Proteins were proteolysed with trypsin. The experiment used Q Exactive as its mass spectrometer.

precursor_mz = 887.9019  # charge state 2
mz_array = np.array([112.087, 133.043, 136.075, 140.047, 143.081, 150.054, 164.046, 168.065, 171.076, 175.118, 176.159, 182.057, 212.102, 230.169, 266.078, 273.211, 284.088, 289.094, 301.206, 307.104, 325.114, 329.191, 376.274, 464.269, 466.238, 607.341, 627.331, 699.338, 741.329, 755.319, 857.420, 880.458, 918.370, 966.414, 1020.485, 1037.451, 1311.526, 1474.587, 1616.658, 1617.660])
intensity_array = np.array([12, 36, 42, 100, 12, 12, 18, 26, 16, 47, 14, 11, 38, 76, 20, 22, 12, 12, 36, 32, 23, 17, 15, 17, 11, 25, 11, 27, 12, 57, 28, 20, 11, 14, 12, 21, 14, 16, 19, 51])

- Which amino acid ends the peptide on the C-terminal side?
  Arginine, R.

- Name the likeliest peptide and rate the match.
  - (tmt)-AYYTEYC(cam)EYQR (prob. 99%)

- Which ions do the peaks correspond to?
  - 230.17: tag ion
- 175.12: y_1
- 136.08: imm(Y)
- 301.21: b_1
- 133.04: imm(C(cam))
- 857.42: b_5
- 273.21: a_1
- 464.27: b_2
- 1474.59: y_10
- 1311.53: y_9
- 112.09: imm(R-17)
- 1020.49: b_6
- 918.37: y_6
- 466.24: y_3
- 627.33: b_3

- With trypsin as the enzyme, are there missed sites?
  No site was missed.

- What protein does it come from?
  Beclin-1 (NEMVEDRAFT_v1g100769, A7S1D8), residues 217 to 227; it is shared, with other genes numbering 1.

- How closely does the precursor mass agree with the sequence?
  Theoretical m/z 887.9008; mass error +1.2 ppm.

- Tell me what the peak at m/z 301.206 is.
  What appears at m/z 301.206 is b_1, namely the first residue (A), charge 1+.